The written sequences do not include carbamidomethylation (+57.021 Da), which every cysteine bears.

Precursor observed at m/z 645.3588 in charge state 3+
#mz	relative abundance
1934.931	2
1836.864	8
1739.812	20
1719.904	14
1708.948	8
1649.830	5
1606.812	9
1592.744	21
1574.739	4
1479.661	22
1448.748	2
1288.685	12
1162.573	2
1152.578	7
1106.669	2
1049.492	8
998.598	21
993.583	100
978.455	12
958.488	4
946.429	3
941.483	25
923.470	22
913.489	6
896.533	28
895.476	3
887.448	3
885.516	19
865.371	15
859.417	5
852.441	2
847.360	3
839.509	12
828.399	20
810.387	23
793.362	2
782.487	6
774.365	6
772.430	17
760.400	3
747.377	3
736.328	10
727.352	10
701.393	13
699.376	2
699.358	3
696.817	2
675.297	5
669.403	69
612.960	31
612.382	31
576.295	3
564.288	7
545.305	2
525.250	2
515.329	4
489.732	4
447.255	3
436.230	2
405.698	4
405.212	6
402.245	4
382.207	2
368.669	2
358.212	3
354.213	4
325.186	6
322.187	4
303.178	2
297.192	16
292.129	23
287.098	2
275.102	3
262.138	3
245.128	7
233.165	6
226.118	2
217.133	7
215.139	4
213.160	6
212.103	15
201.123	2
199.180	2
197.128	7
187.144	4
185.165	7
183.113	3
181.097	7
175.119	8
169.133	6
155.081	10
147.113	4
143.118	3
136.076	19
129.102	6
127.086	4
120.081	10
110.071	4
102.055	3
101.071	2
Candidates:
* ALHNQYTLPGGIGPIQVR: 0.99
Modified residues: none; Formula: C87H140N26O24; Precursor error: +0.6 ppm; Intensity explained: 52%; Backbone bonds with an ion: 14 of 17; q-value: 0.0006; Precursor neutral mass: 1933.055 Da; Order taken from the database: A1-H3, Q16-V17
Annotation:
- imm Q, 101.071
- imm H, 110.071
- internal PG-CO, 127.086
- imm Y, 136.076
- internal PG, 155.081
- y1, 175.119
- internal TL-CO, 187.144
- internal TL-H2O, 197.128
- internal PGG, 212.103
- internal TL, 215.139
- internal QY, 292.129
- b3, 322.187
- internal LPGG, 325.186
- internal PGGIG, 382.207
- y3, 402.245
- b7-H2O^2, 405.698
- b4, 436.230
- y4, 515.329
- b5, 564.288
- y5, 612.382
- y6, 669.403
- a6, 699.358
- b6, 727.352
- y7, 782.487
- b7-H2O, 810.387
- b7, 828.399
- y8, 839.509
- y9, 896.533
- a8, 913.489
- b8-H2O, 923.470
- b8, 941.483
- y10, 993.583
- y11, 1106.669
- b11, 1152.578

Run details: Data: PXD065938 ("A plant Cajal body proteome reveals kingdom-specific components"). Sample source (organism): Nicotiana benthamiana. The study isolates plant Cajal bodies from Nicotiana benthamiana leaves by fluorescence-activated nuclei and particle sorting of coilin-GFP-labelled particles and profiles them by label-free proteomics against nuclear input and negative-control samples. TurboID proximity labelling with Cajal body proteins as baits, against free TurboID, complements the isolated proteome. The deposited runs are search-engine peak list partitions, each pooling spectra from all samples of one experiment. Sample details: material: leaf nuclear fractions and isolated Cajal bodies; extract: fluorescence-activated sorted nuclei and particles, crosslink reversed; method: label-free, Orbitrap Exploris 480, top20 HCD; pooled peak list. The peptides come from proteins digested with trypsin. The peak lists were processed by MaxQuant, which moves fragments of known charge to their 1+ m/z.